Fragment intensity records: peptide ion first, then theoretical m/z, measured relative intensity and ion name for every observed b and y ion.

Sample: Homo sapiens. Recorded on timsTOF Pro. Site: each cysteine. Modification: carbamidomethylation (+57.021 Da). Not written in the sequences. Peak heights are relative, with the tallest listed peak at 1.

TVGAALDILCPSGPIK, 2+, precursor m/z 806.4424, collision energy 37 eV
moz: 258.145 | relInt: 0.628 | label: b3
moz: 329.182 | relInt: 0.116 | label: b4
moz: 357.250 | relInt: 0.942 | label: y3
moz: 400.219 | relInt: 0.128 | label: b5
moz: 414.271 | relInt: 0.105 | label: y4
moz: 501.303 | relInt: 0.628 | label: y5
moz: 513.303 | relInt: 0.674 | label: b6
moz: 598.356 | relInt: 0.721 | label: y6
moz: 628.330 | relInt: 0.651 | label: b7
moz: 741.414 | relInt: 0.651 | label: b8
moz: 758.387 | relInt: 0.918 | label: y7
moz: 854.498 | relInt: 0.360 | label: b9
moz: 871.471 | relInt: 1.000 | label: y8
moz: 984.555 | relInt: 0.558 | label: y9
moz: 1014.529 | relInt: 0.105 | label: b10
moz: 1099.582 | relInt: 0.651 | label: y10
moz: 1198.614 | relInt: 0.430 | label: b12
moz: 1212.666 | relInt: 0.674 | label: y11
moz: 1283.703 | relInt: 0.302 | label: y12
moz: 1354.740 | relInt: 0.430 | label: y13
moz: 1411.761 | relInt: 0.558 | label: y14

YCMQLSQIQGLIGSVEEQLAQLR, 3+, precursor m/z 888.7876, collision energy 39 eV
moz: 288.203 | relInt: 0.348 | label: y2
moz: 324.101 | relInt: 0.783 | label: b2
moz: 364.724 | relInt: 0.594 | label: y6^2
moz: 416.262 | relInt: 0.304 | label: y3
moz: 487.299 | relInt: 0.275 | label: y4
moz: 615.328 | relInt: 1.000 | label: y11^2
moz: 728.412 | relInt: 0.406 | label: y13^2
moz: 728.441 | relInt: 0.406 | label: y6
moz: 783.316 | relInt: 0.319 | label: b6
moz: 820.952 | relInt: 0.681 | label: y15^2
moz: 857.484 | relInt: 0.681 | label: y7
moz: 986.527 | relInt: 0.913 | label: y8
moz: 1024.459 | relInt: 0.275 | label: b8
moz: 1152.518 | relInt: 0.145 | label: b9
moz: 1172.627 | relInt: 0.130 | label: y10
moz: 1322.623 | relInt: 0.565 | label: b11

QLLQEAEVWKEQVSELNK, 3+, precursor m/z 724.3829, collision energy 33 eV
moz: 355.234 | relInt: 0.225 | label: b3
moz: 537.793 | relInt: 0.539 | label: y9^2
moz: 590.314 | relInt: 0.402 | label: y5
moz: 630.833 | relInt: 0.784 | label: y10^2
moz: 680.367 | relInt: 0.373 | label: y11^2
moz: 683.372 | relInt: 0.520 | label: b6
moz: 689.383 | relInt: 0.676 | label: y6
moz: 744.888 | relInt: 0.579 | label: y12^2
moz: 817.441 | relInt: 0.216 | label: y7
moz: 844.928 | relInt: 0.794 | label: y14^2
moz: 908.957 | relInt: 0.500 | label: y15^2
moz: 911.483 | relInt: 0.373 | label: b8
moz: 946.484 | relInt: 0.216 | label: y8
moz: 965.499 | relInt: 1.000 | label: y16^2
moz: 1074.579 | relInt: 0.343 | label: y9
moz: 1097.563 | relInt: 0.559 | label: b9
moz: 1260.658 | relInt: 0.225 | label: y10
moz: 1559.806 | relInt: 0.461 | label: y13

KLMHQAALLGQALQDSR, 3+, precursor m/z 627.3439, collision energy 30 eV
moz: 262.151 | relInt: 0.976 | label: y2
moz: 319.676 | relInt: 0.736 | label: b5^2
moz: 355.194 | relInt: 0.288 | label: b6^2
moz: 373.227 | relInt: 0.168 | label: b3
moz: 377.178 | relInt: 0.400 | label: y3
moz: 390.713 | relInt: 0.464 | label: b7^2
moz: 447.255 | relInt: 0.488 | label: b8^2
moz: 503.797 | relInt: 1.000 | label: b9^2
moz: 505.237 | relInt: 0.448 | label: y4
moz: 510.286 | relInt: 0.640 | label: b4
moz: 596.337 | relInt: 0.424 | label: b11^2
moz: 618.321 | relInt: 0.488 | label: y5
moz: 631.856 | relInt: 0.664 | label: b12^2
moz: 638.344 | relInt: 0.360 | label: b5
moz: 688.398 | relInt: 0.416 | label: b13^2
moz: 689.358 | relInt: 0.624 | label: y6
moz: 709.381 | relInt: 0.104 | label: b6
moz: 752.427 | relInt: 0.456 | label: b14^2
moz: 754.402 | relInt: 0.576 | label: y14^2
moz: 780.419 | relInt: 0.400 | label: b7
moz: 809.940 | relInt: 0.432 | label: b15^2
moz: 817.416 | relInt: 0.480 | label: y7
moz: 819.923 | relInt: 0.704 | label: y15^2
moz: 874.438 | relInt: 0.632 | label: y8
moz: 876.465 | relInt: 0.072 | label: y16^2
moz: 893.503 | relInt: 0.688 | label: b8
moz: 987.522 | relInt: 0.376 | label: y9
moz: 1006.587 | relInt: 0.416 | label: b9
moz: 1063.608 | relInt: 0.552 | label: b10
moz: 1100.606 | relInt: 0.280 | label: y10
moz: 1171.643 | relInt: 0.408 | label: y11
moz: 1191.667 | relInt: 0.504 | label: b11
moz: 1375.788 | relInt: 0.072 | label: b13

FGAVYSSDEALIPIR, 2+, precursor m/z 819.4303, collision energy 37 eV
moz: 276.134 | relInt: 1.000 | label: b3
moz: 375.203 | relInt: 0.371 | label: b4
moz: 385.256 | relInt: 0.157 | label: y3
moz: 498.340 | relInt: 0.443 | label: y4
moz: 611.424 | relInt: 0.314 | label: y5
moz: 811.504 | relInt: 0.157 | label: y7
moz: 926.531 | relInt: 0.371 | label: y8
moz: 1013.563 | relInt: 0.129 | label: y9
moz: 1100.595 | relInt: 0.471 | label: y10
moz: 1253.605 | relInt: 0.914 | label: b12
moz: 1263.658 | relInt: 0.357 | label: y11
moz: 1362.726 | relInt: 0.757 | label: y12
moz: 1433.763 | relInt: 0.171 | label: y13

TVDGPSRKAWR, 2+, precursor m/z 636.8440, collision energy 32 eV
moz: 316.150 | relInt: 0.295 | label: b3
moz: 373.172 | relInt: 0.639 | label: b4
moz: 557.257 | relInt: 0.541 | label: b6
moz: 716.431 | relInt: 0.475 | label: y5
moz: 803.464 | relInt: 1.000 | label: y6
moz: 900.516 | relInt: 0.853 | label: y7
moz: 957.538 | relInt: 0.869 | label: y8
moz: 1072.565 | relInt: 0.935 | label: y9

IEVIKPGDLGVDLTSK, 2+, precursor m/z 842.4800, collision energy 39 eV
moz: 243.134 | relInt: 0.702 | label: b2
moz: 335.193 | relInt: 0.596 | label: y3
moz: 342.202 | relInt: 0.702 | label: b3
moz: 448.277 | relInt: 0.542 | label: y4
moz: 455.286 | relInt: 1.000 | label: b4
moz: 563.304 | relInt: 0.394 | label: y5
moz: 583.381 | relInt: 0.096 | label: b5
moz: 662.372 | relInt: 0.776 | label: y6
moz: 680.434 | relInt: 0.862 | label: b6
moz: 719.393 | relInt: 0.319 | label: y7
moz: 832.477 | relInt: 0.351 | label: y8
moz: 852.483 | relInt: 0.447 | label: b8
moz: 947.504 | relInt: 0.202 | label: y9
moz: 1022.588 | relInt: 0.096 | label: b10
moz: 1101.579 | relInt: 0.862 | label: y11
moz: 1229.674 | relInt: 0.362 | label: y12
moz: 1236.683 | relInt: 0.649 | label: b12
moz: 1342.758 | relInt: 0.553 | label: y13
moz: 1349.767 | relInt: 0.096 | label: b13
moz: 1450.815 | relInt: 0.255 | label: b14
moz: 1537.847 | relInt: 0.223 | label: b15

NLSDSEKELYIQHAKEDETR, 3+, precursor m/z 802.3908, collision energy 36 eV
moz: 389.190 | relInt: 0.444 | label: y6^2
moz: 405.209 | relInt: 0.363 | label: y3
moz: 520.236 | relInt: 0.387 | label: y4
moz: 710.851 | relInt: 0.411 | label: b12^2
moz: 848.411 | relInt: 0.250 | label: y7
moz: 903.405 | relInt: 0.081 | label: b8
moz: 988.490 | relInt: 1.000 | label: y16^2
moz: 1046.003 | relInt: 0.339 | label: y17^2
moz: 1065.503 | relInt: 0.427 | label: b18^2
moz: 1089.519 | relInt: 0.936 | label: y18^2
moz: 1113.528 | relInt: 0.226 | label: y9
moz: 1389.676 | relInt: 0.089 | label: y11
moz: 1420.695 | relInt: 0.081 | label: b12

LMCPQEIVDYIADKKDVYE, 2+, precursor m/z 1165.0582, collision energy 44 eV
moz: 653.314 | relInt: 1.000 | label: y5
moz: 759.316 | relInt: 0.755 | label: b6
moz: 781.409 | relInt: 1.000 | label: y6
moz: 896.436 | relInt: 0.489 | label: y7
moz: 967.473 | relInt: 0.489 | label: y8
moz: 971.469 | relInt: 0.889 | label: b8
moz: 1086.496 | relInt: 0.844 | label: b9
moz: 1362.643 | relInt: 0.978 | label: b11
moz: 1457.716 | relInt: 0.422 | label: y12

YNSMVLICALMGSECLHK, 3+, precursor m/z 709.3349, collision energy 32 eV
moz: 278.114 | relInt: 0.260 | label: b2
moz: 365.146 | relInt: 0.719 | label: b3
moz: 397.256 | relInt: 0.490 | label: y3
moz: 496.186 | relInt: 0.104 | label: b4
moz: 557.286 | relInt: 0.344 | label: y4
moz: 573.276 | relInt: 1.000 | label: y10^2
moz: 653.291 | relInt: 0.344 | label: y11^2
moz: 708.339 | relInt: 0.417 | label: b6
moz: 709.833 | relInt: 0.510 | label: y12^2
moz: 766.375 | relInt: 0.688 | label: y13^2
moz: 773.361 | relInt: 0.500 | label: y6
moz: 815.909 | relInt: 0.542 | label: y14^2
moz: 821.423 | relInt: 0.469 | label: b7
moz: 830.383 | relInt: 0.448 | label: y7
moz: 881.430 | relInt: 0.938 | label: y15^2
moz: 924.946 | relInt: 0.438 | label: y16^2
moz: 961.423 | relInt: 0.490 | label: y8
moz: 981.967 | relInt: 0.969 | label: y17^2
moz: 1052.490 | relInt: 0.323 | label: b9
moz: 1074.507 | relInt: 0.271 | label: y9
moz: 1145.544 | relInt: 0.594 | label: y10
moz: 1305.575 | relInt: 0.385 | label: y11
moz: 1531.743 | relInt: 0.260 | label: y13

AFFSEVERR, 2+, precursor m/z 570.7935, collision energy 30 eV
moz: 219.113 | relInt: 0.786 | label: b2
moz: 331.220 | relInt: 1.000 | label: y2
moz: 366.181 | relInt: 0.872 | label: b3
moz: 559.331 | relInt: 0.914 | label: y4
moz: 582.256 | relInt: 0.743 | label: b5
moz: 688.374 | relInt: 0.329 | label: y5
moz: 775.406 | relInt: 0.843 | label: y6
moz: 922.474 | relInt: 0.143 | label: y7
moz: 966.468 | relInt: 0.357 | label: b8
moz: 1069.542 | relInt: 0.129 | label: y8

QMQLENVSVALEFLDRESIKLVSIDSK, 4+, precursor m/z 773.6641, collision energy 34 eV
moz: 234.145 | relInt: 0.526 | label: y2
moz: 462.256 | relInt: 0.590 | label: y4
moz: 501.249 | relInt: 0.397 | label: b4
moz: 549.288 | relInt: 0.744 | label: y5
moz: 761.440 | relInt: 0.231 | label: y7
moz: 930.435 | relInt: 0.115 | label: b8
moz: 996.554 | relInt: 1.000 | label: y17^2
moz: 1032.073 | relInt: 0.705 | label: y18^2
moz: 1081.607 | relInt: 0.128 | label: y19^2
moz: 1100.541 | relInt: 0.269 | label: b10
moz: 1125.123 | relInt: 0.256 | label: y20^2
moz: 1213.625 | relInt: 0.115 | label: b11

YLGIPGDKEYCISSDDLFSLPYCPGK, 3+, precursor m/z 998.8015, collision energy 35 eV
moz: 277.155 | relInt: 0.647 | label: b2
moz: 301.187 | relInt: 0.323 | label: y3
moz: 334.176 | relInt: 0.691 | label: b3
moz: 361.171 | relInt: 0.926 | label: y6^2
moz: 447.260 | relInt: 0.618 | label: b4
moz: 461.218 | relInt: 1.000 | label: y4
moz: 461.229 | relInt: 0.632 | label: y8^2
moz: 705.342 | relInt: 0.735 | label: b12^2
moz: 721.334 | relInt: 0.735 | label: y6
moz: 749.848 | relInt: 0.456 | label: y13^2
moz: 834.418 | relInt: 0.559 | label: y7
moz: 907.401 | relInt: 0.441 | label: b16^2
moz: 921.450 | relInt: 0.147 | label: y8
moz: 1037.477 | relInt: 0.735 | label: b18^2
moz: 1068.518 | relInt: 0.382 | label: y9
moz: 1080.993 | relInt: 0.971 | label: b19^2
moz: 1137.535 | relInt: 0.559 | label: b20^2
moz: 1181.602 | relInt: 0.191 | label: y10
moz: 1267.593 | relInt: 0.735 | label: b22^2
moz: 1274.572 | relInt: 0.882 | label: y22^2
moz: 1296.629 | relInt: 0.323 | label: y11
moz: 1411.656 | relInt: 0.162 | label: y12
moz: 1498.688 | relInt: 0.147 | label: y13

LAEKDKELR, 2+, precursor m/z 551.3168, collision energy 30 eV
moz: 314.171 | relInt: 0.955 | label: b3
moz: 417.246 | relInt: 0.896 | label: y3
moz: 442.266 | relInt: 0.642 | label: b4
moz: 545.341 | relInt: 0.657 | label: y4
moz: 557.293 | relInt: 0.731 | label: b5
moz: 660.367 | relInt: 0.791 | label: y5
moz: 685.388 | relInt: 1.000 | label: b6